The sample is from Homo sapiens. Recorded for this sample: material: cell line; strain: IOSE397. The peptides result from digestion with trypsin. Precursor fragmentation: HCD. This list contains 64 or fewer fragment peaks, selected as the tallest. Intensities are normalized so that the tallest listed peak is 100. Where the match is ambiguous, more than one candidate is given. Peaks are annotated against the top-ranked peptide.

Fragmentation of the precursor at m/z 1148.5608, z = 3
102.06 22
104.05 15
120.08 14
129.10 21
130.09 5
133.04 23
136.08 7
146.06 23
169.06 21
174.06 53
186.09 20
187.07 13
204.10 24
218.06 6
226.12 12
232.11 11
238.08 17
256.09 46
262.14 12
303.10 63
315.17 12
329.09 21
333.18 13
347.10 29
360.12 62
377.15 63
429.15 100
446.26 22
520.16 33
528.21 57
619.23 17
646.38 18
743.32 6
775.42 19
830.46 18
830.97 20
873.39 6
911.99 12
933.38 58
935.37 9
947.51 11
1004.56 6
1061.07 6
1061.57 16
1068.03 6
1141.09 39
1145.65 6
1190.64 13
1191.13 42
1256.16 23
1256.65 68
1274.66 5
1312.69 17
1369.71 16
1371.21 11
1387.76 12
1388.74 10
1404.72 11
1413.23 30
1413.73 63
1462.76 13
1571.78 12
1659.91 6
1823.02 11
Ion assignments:
262.14 y2
333.18 y3
446.26 y4
646.38 y6
775.42 y7
1145.65 y10
1274.66 y11
1387.76 y12
1659.91 y15
830.46 y15^2
911.99 y16^2
947.51 y17^2
1061.07 y19^2
1141.09 y20^2
1190.64 y21^2
1256.16 y22^2
1312.69 y23^2
1369.71 y24^2
1413.23 y25^2
1462.76 y26^2
174.06 b1
303.10 b2
360.12 b3
520.16 b4
619.23 b5
933.38 b8
129.10 y1-H2O
130.09 y1-NH3
315.17 y3-H2O
1256.65 y11-H2O
1404.72 y25-NH3^2
146.06 a1
169.06 int(EG-H2O)
187.07 int(EG)
218.06 int(GC(cam))
329.09 int(EGC(cam)-H2O)
347.10 int(EGC(cam))
102.06 imm. E
104.05 imm. M
133.04 imm. C(cam)
136.08 imm. Y
830.97 y15^2 M+1
1061.57 y19^2 M+1
1413.73 y25^2 M+1
Suggested sequence: (ac)-MEGC(cam)VSNLMVC(cam)NLAYSGKLEELKESILADK
Assignment confidence: 0.99
PTMs: acetylation on the N-terminus, carbamidomethylation on C4 and carbamidomethylation on C11
Monoisotopic mass: 3442.6492 Da
Backbone bonds with an ion: 22 of 29
From protein: 26S proteasome non-ATPase regulatory subunit 10 (PSMD10, O75832)
Species: Homo sapiens
Precursor neutral mass: 3442.661 Da
Order not shown by the fragments: N12-L13, S16-K18, E21-K23, S25-I26, D29-K30